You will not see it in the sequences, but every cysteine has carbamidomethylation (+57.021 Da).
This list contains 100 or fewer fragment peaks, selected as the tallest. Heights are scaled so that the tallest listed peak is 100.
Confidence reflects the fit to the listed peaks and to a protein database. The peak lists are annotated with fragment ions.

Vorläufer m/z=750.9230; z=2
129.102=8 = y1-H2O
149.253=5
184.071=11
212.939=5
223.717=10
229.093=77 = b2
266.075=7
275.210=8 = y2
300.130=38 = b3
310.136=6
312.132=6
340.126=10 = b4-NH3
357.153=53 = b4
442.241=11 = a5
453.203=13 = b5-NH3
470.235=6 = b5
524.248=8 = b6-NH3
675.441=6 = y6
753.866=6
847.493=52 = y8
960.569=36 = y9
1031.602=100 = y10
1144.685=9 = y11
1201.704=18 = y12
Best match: NNAGIAIGDTVTVKK
Est. probability: 99%
Close rivals: none
Molecular formula: C64H113N19O22
Share of listed intensity explained: 89%
Cleavages seen: 8 of 14
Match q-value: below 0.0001
Taxon: Nitrososphaera viennensis
Neutral mass: 1499.831 Da

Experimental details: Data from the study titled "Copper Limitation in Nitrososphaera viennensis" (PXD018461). Organism: Nitrososphaera viennensis EN76. The study examines how the soil ammonia-oxidizing archaeon Nitrososphaera viennensis responds to copper limitation induced by the chelator TETA. Transcriptomics compared copper-limited and copper-replete cultures. Proteomics covered only two copper-limited cultures harvested on day 13, with no control proteomes. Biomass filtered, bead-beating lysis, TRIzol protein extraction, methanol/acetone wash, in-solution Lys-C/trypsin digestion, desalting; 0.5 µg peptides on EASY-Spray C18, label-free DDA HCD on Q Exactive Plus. Experimental condition: strain: EN76; material: cells; treatment: copper limitation (TETA chelator); time: 13 days; extract: TRIzol protein extract. Digestion of the proteins employed trypsin. Acquisition instrument: Q Exactive Plus. Note that fragments of known charge are reported as if singly charged.